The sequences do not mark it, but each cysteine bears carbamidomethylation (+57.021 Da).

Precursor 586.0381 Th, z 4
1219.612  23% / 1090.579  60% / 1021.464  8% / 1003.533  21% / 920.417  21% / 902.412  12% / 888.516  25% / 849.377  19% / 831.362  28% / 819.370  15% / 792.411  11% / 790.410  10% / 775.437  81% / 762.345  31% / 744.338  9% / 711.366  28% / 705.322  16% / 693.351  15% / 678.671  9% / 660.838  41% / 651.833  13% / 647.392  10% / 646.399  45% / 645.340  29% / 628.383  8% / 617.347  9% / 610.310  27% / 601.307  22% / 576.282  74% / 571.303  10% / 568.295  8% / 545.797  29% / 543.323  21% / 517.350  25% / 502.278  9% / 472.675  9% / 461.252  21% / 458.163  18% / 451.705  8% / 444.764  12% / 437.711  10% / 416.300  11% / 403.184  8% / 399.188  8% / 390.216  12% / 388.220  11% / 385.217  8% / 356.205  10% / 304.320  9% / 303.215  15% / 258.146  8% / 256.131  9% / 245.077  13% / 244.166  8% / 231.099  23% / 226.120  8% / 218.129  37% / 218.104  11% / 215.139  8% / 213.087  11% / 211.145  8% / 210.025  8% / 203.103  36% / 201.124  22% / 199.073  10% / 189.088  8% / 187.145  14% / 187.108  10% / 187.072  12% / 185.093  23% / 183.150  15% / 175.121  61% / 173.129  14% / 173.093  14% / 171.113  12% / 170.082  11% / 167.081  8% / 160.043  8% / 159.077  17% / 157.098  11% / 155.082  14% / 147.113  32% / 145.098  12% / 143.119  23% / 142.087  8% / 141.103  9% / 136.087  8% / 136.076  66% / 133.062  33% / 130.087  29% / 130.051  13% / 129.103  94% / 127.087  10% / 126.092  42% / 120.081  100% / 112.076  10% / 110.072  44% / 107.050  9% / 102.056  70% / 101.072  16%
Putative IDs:
1. KGGFADEGSATTESDIEETLKR (0.99)
Monoisotopic mass: 2340.1081 Da
Mass error: +6.5 ppm
Intensity explained: 59%
Neutral mass: 2340.123 Da
Residues whose order the peaks leave open: K1-F4
Explained peaks: 120.081: F immonium; 775.437: y6; 576.282: b6; 102.056: E immonium; 175.121: y1; 1090.579: y9; 646.399: y5; 660.838: y11^2; 203.103: internal TT; 762.345: b8; 545.797: y9^2; 831.362: b9-H2O; 711.366: y12^2; 610.310: y10^2; 517.350: y4; 888.516: y7; 1219.612: y10; 231.099: internal TE; 185.093: internal TT-H2O; 601.307: y10-H2O^2; 920.417: b10; 1003.533: y8; 461.252: b5; 849.377: b9; 159.077: internal SA; 705.322: b7; 303.215: y2; 187.145: internal TL-CO; 173.093: internal AT; 155.082: internal AT-H2O; 245.077: internal DE; 651.833: y11-H2O^2; 145.098: internal AT-CO; 390.216: b4; 444.764: y7^2; 187.072: internal AD; 902.412: b10-H2O; 388.220: y6^2; 213.087: internal TE-H2O; 416.300: y3; 647.392: y5+i; 790.410: y14^2; 502.278: y8^2; 744.338: b8-H2O; 451.705: b10-H2O^2; 226.120: b3-NH3; 403.184: internal ATTE; 628.383: y5-H2O; 215.139: internal TL; 1021.464: b11

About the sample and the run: The origin of the sample is Zea mays. Urea extraction of leaf protein, TCA precipitation, trypsin digestion, high-pH reversed-phase fractionation, anti-malonyllysine antibody enrichment; EASY-nLC 1000 nanoLC with Q Exactive Plus, data-dependent MS/MS. Enzyme: trypsin. Note that the data were acquired on Q Exactive Plus with HCD fragmentation.